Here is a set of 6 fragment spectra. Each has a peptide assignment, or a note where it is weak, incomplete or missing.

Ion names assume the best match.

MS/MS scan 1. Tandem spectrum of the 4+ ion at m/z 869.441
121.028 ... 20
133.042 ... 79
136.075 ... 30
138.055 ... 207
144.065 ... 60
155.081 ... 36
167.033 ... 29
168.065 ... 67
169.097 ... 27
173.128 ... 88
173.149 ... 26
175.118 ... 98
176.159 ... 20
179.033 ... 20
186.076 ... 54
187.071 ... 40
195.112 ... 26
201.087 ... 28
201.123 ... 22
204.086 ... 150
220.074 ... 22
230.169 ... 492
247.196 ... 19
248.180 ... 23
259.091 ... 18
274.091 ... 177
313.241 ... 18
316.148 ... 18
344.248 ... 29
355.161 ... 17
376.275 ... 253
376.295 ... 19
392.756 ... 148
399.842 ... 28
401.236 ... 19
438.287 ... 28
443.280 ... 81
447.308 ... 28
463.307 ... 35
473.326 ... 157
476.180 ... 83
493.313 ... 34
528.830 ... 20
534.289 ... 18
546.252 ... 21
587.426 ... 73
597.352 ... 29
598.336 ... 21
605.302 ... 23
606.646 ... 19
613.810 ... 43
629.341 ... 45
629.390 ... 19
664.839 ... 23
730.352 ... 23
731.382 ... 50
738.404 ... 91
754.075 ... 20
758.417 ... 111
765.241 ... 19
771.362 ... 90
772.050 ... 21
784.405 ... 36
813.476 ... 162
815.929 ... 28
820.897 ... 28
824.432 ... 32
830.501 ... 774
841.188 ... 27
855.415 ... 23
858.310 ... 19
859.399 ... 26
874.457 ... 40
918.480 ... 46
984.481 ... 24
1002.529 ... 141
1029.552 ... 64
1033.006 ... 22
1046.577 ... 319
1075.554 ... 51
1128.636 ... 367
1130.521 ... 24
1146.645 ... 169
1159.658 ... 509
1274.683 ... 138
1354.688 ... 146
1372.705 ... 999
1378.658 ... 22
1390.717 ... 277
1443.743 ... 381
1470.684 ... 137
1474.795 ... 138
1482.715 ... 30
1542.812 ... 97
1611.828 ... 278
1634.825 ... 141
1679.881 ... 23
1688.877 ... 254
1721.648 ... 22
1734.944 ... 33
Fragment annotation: b8-H3PO4 1372.705; y5 830.501; y8 1159.658; intact tag 230.169; b9-H3PO4 1443.743; b6-H3PO4 1128.636; y7 1046.577; y5-NH3 813.476; b3-H3PO4++ 392.756; y12 1634.825; y11 1474.795; y9 1274.683; b8 1470.684; y1 175.118; b10-H3PO4 1542.812; b9++ 771.362; internal-SL-CO 173.128; internal-C(cam)SLD 476.180; b4-H3PO4++ 443.280; Imm-C(cam) 133.042; b1 587.426; y7-NH3 1029.552; b7-H3PO4++ 629.341; b6++ 613.810; y13++ 874.457; internal-DA 187.071; b10++ 820.897; b11-H2O++ 855.415; b6-NH3++ 605.302; internal-SL 201.123; y3-NH3 629.390; internal-SLD 316.148
Peptide call: (tmt)-K(tmt)QS(ph)TQDEDAVSLC(cam)SLDISEPSNK(tmt)R - 0.90; alternatively (tmt)-K(tmt)QST(ph)QDEDAVSLC(cam)SLDISEPSNK(tmt)R - 0.05
Same sequence; the site is what is uncertain.
Theoretical neutral mass: 3473.7318 Da | Backbone bonds with an ion: 13 of 23 | Taxon: Homo sapiens

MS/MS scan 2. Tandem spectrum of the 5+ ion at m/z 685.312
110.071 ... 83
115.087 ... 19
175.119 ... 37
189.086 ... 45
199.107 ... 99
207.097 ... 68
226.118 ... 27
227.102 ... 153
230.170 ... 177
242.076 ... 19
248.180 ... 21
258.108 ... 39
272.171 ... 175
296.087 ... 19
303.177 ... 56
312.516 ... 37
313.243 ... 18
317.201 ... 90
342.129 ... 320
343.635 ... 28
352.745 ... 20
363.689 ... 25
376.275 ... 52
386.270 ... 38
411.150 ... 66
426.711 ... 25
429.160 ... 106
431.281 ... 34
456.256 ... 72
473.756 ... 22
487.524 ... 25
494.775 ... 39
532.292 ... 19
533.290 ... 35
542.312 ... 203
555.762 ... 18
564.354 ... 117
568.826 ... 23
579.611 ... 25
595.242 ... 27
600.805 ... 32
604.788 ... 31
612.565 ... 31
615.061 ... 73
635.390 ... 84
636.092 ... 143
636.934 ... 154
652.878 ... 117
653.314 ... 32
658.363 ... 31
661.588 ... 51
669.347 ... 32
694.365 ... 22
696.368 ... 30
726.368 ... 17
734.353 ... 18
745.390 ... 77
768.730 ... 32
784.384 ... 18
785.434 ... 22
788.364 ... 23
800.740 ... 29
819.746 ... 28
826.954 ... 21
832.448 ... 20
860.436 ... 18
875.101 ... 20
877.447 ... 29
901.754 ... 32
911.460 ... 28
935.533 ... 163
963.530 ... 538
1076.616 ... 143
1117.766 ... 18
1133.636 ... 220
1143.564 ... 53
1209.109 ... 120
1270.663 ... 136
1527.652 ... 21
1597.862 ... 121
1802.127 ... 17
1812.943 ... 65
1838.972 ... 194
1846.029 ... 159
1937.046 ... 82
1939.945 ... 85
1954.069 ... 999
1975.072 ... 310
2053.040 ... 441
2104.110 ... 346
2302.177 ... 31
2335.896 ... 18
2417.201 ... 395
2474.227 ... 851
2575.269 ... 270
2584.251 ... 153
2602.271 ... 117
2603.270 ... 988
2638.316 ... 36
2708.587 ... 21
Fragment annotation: b20-H3PO4 2603.270; b19-H3PO4 2474.227; b7 963.530; b18-H3PO4 2417.201; b15 2104.110; internal-PED 342.129; b14 1975.072; b9 1133.636; intact tag 230.170; a7 935.533; b13 1846.029; internal-PE 227.102; b8 1076.616; b18-H3PO4++ 1209.109; internal-PEDS 429.160; internal-PE-CO 199.107; Imm-H 110.071; internal-EK(tmt)EE 745.390; y2 207.097; y2-H2O 189.086; b1 386.270; b17-H3PO4 2302.177; b7-NH3++ 473.756
Peptide call: (tmt)-RPGTQGHLGPEK(tmt)EEEES(ph)DGEPEDSSTS - 0.90
Theoretical neutral mass: 3421.5200 Da | Backbone bonds with an ion: 8 of 26 | Taxon: Homo sapiens

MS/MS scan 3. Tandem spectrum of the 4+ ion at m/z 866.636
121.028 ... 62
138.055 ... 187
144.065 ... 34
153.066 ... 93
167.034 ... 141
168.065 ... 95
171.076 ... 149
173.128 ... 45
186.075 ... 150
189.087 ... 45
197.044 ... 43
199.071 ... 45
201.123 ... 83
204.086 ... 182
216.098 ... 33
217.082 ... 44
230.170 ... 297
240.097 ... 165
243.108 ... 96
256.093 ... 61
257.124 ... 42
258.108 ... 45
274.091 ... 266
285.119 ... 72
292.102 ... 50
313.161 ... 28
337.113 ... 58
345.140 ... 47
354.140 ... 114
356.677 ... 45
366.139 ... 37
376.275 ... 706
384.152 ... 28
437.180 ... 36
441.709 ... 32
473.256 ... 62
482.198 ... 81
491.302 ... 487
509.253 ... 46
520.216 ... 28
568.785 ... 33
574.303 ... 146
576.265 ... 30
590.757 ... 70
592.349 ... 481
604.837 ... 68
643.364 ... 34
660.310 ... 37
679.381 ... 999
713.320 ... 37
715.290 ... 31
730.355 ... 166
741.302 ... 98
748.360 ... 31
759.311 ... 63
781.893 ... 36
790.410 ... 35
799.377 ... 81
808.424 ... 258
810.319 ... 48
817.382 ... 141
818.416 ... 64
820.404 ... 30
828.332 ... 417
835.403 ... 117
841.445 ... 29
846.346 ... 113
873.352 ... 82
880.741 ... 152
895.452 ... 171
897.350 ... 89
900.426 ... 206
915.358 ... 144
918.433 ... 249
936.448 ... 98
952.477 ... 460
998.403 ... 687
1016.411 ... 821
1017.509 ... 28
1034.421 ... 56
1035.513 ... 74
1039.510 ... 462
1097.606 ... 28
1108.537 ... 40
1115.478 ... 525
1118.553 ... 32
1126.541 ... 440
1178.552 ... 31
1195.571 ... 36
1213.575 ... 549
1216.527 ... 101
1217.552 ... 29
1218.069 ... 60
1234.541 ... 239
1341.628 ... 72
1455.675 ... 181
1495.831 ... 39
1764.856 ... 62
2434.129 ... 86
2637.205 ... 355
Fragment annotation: y4 679.381; b8-H2O 1016.411; y1 376.275; y10 1213.575; y2 491.302; y3 592.349; y8 1039.510; y7 952.477; y9 1126.541; b6-H2O 828.332; intact tag 230.170; y5 808.424; b10 1234.541; y12 1455.675; y6 895.452; internal-EQ-H2O 240.097; internal-TS-H2O 171.076; b4-H3PO4 574.303; b7-H2O 915.358; b7-H3PO4 835.403; b6 846.346; b10-H2O 1216.527; b8-H3PO4 936.448; b5-H2O 741.302; internal-QN 243.108; internal-TV 201.123; b9-H3PO4 1035.513; y11 1341.628; b5 759.311; b3-H3PO4 473.256; b8 1034.421; internal-SEQ 345.140; internal-EQ 258.108; internal-SE-H2O 199.071; internal-TS 189.087; internal-TV-CO 173.128; internal-SE 217.082; internal-QQ 257.124; y9-H2O 1108.537; y10-H2O 1195.571; y5-H2O 790.410; internal-QS 216.098; b6-H3PO4 748.360
Peptide call: (tmt)-SSS(ph)TSSSTVTSSAGSEQQNQSSSGSESTDK(tmt) - 0.35; alternatively (tmt)-SS(ph)STSSSTVTSSAGSEQQNQSSSGSESTDK(tmt) - 0.35; alternatively (tmt)-S(ph)SSTSSSTVTSSAGSEQQNQSSSGSESTDK(tmt) - 0.20
Same sequence; the site is what is uncertain.
Taxon: Homo sapiens

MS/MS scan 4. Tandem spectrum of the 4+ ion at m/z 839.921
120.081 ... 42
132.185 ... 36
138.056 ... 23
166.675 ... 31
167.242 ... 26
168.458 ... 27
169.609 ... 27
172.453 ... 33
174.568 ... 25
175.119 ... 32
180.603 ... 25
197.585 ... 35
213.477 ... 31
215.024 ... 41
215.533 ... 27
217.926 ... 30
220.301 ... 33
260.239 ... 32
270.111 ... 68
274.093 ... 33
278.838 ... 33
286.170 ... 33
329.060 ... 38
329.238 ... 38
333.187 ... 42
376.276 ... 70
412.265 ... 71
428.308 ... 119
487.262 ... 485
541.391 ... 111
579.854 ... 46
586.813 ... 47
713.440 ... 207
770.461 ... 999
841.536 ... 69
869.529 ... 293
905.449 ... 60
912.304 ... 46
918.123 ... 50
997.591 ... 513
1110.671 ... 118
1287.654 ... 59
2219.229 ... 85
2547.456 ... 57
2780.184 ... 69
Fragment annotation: b6 770.461; b8 997.591; y5 487.262; b7 869.529; b5 713.440; b2 428.308; b9 1110.671; b3 541.391; a7 841.536; internal-PGD 270.111; y9-H3PO4 905.449; y3 333.187; Imm-F 120.081; b1 329.238; y1 175.119
Peptide call: (tmt)-VVLGDGVQLPPGDYSTTPGGTLFSTT(ph)PGGTR - 0.40; alternatively (tmt)-VVLGDGVQLPPGDYSTTPGGTLFS(ph)TTPGGTR - 0.25; alternatively (tmt)-VVLGDGVQLPPGDYSTTPGGTLFST(ph)TPGGTR - 0.15; alternatively (tmt)-VVLGDGVQLPPGDYSTT(ph)PGGTLFSTTPGGTR - 0.05
Same sequence; the site is what is uncertain.
Taxon: Homo sapiens

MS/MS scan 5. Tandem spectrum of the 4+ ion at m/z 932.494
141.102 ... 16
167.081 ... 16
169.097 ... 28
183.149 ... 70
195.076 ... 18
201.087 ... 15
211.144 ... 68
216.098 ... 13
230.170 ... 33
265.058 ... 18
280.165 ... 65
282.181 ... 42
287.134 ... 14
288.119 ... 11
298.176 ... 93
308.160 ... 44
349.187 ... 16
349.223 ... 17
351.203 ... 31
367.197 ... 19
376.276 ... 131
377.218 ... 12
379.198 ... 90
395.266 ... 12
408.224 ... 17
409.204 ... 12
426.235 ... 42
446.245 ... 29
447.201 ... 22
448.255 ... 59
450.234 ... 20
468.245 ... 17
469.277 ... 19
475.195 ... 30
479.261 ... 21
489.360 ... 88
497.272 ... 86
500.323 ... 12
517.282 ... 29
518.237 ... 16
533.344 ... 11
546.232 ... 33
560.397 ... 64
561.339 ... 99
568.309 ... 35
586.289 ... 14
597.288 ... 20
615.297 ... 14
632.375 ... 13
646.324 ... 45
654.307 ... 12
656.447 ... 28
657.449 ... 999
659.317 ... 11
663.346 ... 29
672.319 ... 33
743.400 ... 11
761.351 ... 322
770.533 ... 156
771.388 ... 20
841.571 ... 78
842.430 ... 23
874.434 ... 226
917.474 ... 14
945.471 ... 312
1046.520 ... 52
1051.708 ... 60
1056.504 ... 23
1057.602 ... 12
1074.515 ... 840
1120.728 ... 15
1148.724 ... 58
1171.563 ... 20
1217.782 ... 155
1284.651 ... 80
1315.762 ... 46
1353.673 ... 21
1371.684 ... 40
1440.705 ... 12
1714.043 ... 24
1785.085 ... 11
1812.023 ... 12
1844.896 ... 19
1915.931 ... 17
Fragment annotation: y4 657.449; b8 1074.515; b5 761.351; b7 945.471; b6 874.434; y5 770.533; y10-H3PO4 1217.782; y1 376.276; internal-PLS 298.176; y2 489.360; internal-PLSQA 497.272; b10 1284.651; y6 841.571; internal-PL-CO 183.149; internal-PL 211.144; internal-PLS-H2O 280.165; y3 560.397; y8 1051.708; a8 1046.520; y10 1315.762; b4 646.324; internal-PLSQ 426.235; internal-APL 282.181; b11 1371.684; internal-PS(ph)PLA 546.232; intact tag 230.170; internal-PS(ph)PL 475.195; b3 517.282; b2 446.245; internal-AP 169.097; y15-H3PO4 1714.043; b8-H2O 1056.504; b11-H2O 1353.673; b9 1171.563; b16 1844.896; internal-PS(ph) 265.058; b17 1915.931; internal-AP-CO 141.102; y9-H3PO4 1120.728; internal-EA 201.087; internal-SQA 287.134; internal-PLSSTE 615.297; a7 917.474; internal-SQ 216.098; internal-PLAI 395.266; b12-H2O 1440.705; y15 1812.023; internal-PS(ph)PLAI 659.317; internal-TEG 288.119; y16-H3PO4 1785.085
Peptide call: (tmt)-SEAEDLAEPLSSTEGVAPLSQAPS(ph)PLAIPAIK(tmt) - 0.99
Theoretical neutral mass: 3725.9422 Da | Backbone bonds with an ion: 20 of 31 | Taxon: Homo sapiens

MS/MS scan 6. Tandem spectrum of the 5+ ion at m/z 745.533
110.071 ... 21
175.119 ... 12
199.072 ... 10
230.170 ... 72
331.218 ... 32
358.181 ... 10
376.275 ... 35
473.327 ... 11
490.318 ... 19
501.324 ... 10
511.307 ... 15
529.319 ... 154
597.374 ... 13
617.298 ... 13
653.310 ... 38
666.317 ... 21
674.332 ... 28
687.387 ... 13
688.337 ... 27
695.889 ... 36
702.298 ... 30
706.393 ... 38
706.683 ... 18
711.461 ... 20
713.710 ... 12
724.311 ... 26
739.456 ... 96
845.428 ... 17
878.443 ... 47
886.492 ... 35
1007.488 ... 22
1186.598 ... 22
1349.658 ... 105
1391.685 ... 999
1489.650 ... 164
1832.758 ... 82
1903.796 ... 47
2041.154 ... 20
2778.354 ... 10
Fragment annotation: b3 529.319; b5 739.456; y14 1832.758; intact tag 230.170; y15 1903.796; y6 878.443; y4 706.393; y1 376.275; b6 886.492; b1 331.218; y7 1007.488; b9 1186.598; Imm-H 110.071; a5 711.461; y2 490.318; b3-H2O 511.307; internal-PLM(ox) 358.181; a3 501.324
Peptide call: (tmt)-TPTPLM(ox)ANDSTETSEAGEEEEDHEGDSENK(tmt) - 0.90
Theoretical neutral mass: 3722.6267 Da | Backbone bonds with an ion: 12 of 29 | Taxon: Homo sapiens

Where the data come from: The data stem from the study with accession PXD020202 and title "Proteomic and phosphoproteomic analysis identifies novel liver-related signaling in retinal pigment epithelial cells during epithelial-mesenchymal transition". Biological source: Homo sapiens. The enzyme used for digestion was trypsin. Mass spectrometer used: Q Exactive. Fragment peaks have been charge-reduced to 1+ wherever their charge could be determined.